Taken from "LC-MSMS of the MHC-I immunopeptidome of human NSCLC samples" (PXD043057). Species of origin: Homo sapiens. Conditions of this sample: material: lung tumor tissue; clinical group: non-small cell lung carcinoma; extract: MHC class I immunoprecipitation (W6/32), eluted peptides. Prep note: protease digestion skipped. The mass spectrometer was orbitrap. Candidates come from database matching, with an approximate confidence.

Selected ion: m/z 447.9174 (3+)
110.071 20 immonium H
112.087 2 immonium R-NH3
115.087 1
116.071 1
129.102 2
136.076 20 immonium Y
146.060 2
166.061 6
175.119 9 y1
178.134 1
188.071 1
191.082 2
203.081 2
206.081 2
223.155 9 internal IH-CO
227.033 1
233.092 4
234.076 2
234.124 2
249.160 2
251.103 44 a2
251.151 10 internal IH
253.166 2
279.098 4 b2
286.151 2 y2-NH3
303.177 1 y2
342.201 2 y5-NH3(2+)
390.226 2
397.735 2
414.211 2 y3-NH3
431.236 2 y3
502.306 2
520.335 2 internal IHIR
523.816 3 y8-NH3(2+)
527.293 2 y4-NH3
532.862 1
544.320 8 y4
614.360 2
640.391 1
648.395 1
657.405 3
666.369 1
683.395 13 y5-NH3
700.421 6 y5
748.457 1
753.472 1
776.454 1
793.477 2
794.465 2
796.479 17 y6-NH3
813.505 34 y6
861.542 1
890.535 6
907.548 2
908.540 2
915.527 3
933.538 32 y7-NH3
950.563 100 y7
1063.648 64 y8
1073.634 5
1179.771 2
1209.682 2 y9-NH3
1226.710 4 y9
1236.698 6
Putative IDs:
- DYIHIRIQQR (0.99)
Modified residues: none; Molecular formula: C59H96N20O16; Error: -0.7 ppm; Bond coverage: 9 of 9